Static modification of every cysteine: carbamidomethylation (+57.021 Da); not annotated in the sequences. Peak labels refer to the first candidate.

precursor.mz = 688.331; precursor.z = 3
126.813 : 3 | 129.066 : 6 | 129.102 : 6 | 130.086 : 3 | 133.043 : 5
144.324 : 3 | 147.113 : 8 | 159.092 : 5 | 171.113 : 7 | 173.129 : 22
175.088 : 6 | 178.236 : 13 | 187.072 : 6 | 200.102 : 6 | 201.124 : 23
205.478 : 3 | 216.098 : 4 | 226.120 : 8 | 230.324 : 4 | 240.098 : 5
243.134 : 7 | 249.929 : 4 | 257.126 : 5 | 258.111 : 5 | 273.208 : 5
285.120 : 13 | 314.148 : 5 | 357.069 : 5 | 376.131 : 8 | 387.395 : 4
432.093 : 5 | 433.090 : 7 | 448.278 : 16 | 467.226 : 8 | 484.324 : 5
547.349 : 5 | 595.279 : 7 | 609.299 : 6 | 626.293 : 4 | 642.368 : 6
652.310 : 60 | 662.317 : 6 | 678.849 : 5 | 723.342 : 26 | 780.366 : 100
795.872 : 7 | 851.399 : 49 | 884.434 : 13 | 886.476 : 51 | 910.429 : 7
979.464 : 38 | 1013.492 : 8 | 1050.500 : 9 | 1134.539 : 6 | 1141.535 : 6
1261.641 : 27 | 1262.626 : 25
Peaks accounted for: {"y3": 467.226, "y4": 595.279, "y5": 652.310, "y6": 723.342, "y7": 780.366, "y8": 851.399, "y10": 979.464, "y11": 1050.500, "b2": 201.124, "b11": 884.434, "b12": 1013.492, "b14": 1141.535, "a2": 173.129, "AG internal": 129.066, "LG internal": 171.113, "GE internal": 187.072, "AGA internal": 200.102, "GEA-H2O internal": 240.098, "AGQ internal": 257.126, "GEA internal": 258.111, "GAGQ internal": 314.148}
Possible peptides:
1) SLLGEAGAGAGEAGAAGAGQYRE [high]
Modifications: none
Elemental formula: C85H135N27O33
Calculated monoisotopic mass: 2061.9716 Da
Matched intensity: 58%
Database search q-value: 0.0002
Protein match: RING-type E3 ubiquitin transferase (LOC113503324, A0A7E5WKW7)
Residues: 241-263
Organism: Trichoplusia ni
Residues the ladder does not order: S1-L2, L3-G11, Y21-E23

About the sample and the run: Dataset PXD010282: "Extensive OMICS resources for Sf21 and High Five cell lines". The study covers Spodoptera frugiperda and Trichoplusia ni. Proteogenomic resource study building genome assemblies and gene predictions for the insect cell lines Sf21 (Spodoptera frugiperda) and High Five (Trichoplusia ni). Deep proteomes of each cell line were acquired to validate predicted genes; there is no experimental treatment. Conditions of this sample: strain: High Five; material: cells; extract: tryptic peptides, high pH reversed-phase prefractionated; method: MaxQuant Andromeda peak list, HCD FTMS. The protease here was trypsin. Note that fragments of known charge are reported as if singly charged.